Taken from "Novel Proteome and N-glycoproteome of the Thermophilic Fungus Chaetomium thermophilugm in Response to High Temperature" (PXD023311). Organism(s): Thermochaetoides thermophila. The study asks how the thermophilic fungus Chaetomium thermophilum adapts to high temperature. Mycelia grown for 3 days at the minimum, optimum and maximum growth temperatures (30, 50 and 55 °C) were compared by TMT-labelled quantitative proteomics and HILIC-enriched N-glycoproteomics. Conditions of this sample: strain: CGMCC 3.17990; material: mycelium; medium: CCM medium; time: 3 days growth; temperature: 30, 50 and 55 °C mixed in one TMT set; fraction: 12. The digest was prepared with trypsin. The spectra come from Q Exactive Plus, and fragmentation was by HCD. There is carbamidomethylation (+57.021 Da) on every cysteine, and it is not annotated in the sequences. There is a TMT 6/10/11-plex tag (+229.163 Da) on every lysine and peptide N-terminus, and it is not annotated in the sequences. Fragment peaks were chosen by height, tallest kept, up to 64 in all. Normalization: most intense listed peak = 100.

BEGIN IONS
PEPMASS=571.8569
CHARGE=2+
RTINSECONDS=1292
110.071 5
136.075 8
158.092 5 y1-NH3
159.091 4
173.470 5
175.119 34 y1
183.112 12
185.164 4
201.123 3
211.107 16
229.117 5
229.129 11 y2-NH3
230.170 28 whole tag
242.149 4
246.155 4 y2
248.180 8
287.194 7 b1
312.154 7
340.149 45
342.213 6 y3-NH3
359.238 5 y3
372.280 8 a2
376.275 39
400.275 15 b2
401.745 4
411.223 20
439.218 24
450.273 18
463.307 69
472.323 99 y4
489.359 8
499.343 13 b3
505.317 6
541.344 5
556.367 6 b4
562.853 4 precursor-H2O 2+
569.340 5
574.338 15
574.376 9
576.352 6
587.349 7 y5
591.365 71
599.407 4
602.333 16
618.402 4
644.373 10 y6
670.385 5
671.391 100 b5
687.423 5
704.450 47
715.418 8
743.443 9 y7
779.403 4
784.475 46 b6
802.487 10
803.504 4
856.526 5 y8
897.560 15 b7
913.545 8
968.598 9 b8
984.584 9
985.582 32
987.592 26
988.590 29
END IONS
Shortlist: {"GLVGN[Deamidated]IIAR": "firm"}
Molecular formula: C48[13C]4H92N13[15N]O14; Error: -2.6 ppm; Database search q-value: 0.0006; Organism: Chaetomium thermophilum; Precursor neutral mass: 1141.699 Da; Stretches of unproven order: none